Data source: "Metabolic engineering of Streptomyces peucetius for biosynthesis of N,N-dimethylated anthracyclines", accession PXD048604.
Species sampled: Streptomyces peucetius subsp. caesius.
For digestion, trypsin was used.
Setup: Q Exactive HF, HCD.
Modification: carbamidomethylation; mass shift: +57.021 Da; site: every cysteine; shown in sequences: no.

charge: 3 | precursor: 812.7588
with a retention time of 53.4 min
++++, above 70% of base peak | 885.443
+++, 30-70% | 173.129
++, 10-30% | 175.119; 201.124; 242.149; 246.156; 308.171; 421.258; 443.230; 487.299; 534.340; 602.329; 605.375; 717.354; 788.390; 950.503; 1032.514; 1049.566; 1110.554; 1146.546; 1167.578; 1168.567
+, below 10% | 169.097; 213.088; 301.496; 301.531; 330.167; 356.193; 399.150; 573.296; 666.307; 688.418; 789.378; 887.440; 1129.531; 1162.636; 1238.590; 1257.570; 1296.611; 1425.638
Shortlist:
1) VAHLIATN[+0.9840]EVLQNFPADDLQAR, probability 95%
Modifications: deamidation on N8; Monoisotopic mass: 2435.2445 Da; Matched intensity: 69%; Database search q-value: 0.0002; Observed mass: 2435.255 Da; Order not fixed by the main ion series: V1-H3, T7-E9, L19-Q20
Explained peaks:
y1 175.12
y2 246.16
y4 487.30
y5 602.33
y6 717.35
y7 788.39
y8 885.44
y8++ 443.23
y9 1032.51
y10 1146.55
b3 308.17
b4 421.26
b5 534.34
b6 605.38
b9 950.50
b10 1049.57
b11 1162.64
y10-NH3 1129.53
y11-NH3 1257.57
b7-H2O 688.42
int(PA) 169.10
int(LQ) 242.15
int(LQN) 356.19
int(PADD) 399.15